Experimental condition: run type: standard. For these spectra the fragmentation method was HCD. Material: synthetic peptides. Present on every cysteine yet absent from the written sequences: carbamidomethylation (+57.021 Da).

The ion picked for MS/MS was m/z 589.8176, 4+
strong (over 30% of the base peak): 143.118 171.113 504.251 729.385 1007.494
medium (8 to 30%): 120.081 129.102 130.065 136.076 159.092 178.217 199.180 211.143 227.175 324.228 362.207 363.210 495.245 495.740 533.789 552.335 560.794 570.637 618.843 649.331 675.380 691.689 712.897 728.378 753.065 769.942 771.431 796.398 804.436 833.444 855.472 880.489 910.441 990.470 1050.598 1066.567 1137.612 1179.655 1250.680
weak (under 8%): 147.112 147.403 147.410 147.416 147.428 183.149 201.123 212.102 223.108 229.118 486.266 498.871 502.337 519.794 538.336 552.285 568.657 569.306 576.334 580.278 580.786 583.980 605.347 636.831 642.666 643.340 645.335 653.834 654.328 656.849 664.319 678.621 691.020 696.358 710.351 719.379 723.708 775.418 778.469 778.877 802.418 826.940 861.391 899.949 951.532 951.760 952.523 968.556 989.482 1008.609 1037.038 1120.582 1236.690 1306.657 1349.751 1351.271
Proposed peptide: VALFKLQSYWLPNFYTHTK
Estimated confidence: firm
Next best: none
Mods: none; Error: -0.1 ppm; Intensity explained: 59%; Bonds covered: 13 of 18; Order not shown by the fragments: K5-Q7, S8-Y9, T16-T18
Peak labels:
ion	m/z
y_1	147.11
y_4	486.27
y_5	649.33
y_6	796.40
y_7	910.44
y_8	1007.49
y_8^2	504.25
y_9	1120.58
y_9^2	560.79
y_10	1306.66
y_10^2	653.83
y_12^2	778.88
y_15^3	642.67
y_16^2	1037.04
y_16^3	691.69
y_17^3	729.39
y_18^3	753.07
b_2	171.11
b_9	1050.60
b_10	1236.69
b_10^2	618.84
b_11	1349.75
b_11^2	675.38
y_1-H2O	129.10
y_8-H2O	989.48
y_8-NH3	990.47
y_8-H2O^2	495.25
y_8-NH3^2	495.74
y_9-NH3^2	552.29
a_2	143.12
internal LP-CO	183.15
internal LP	211.14
internal PN	212.10
internal LFKL	502.34
imm(F)	120.08
imm(Y)	136.08
imm(W)	159.09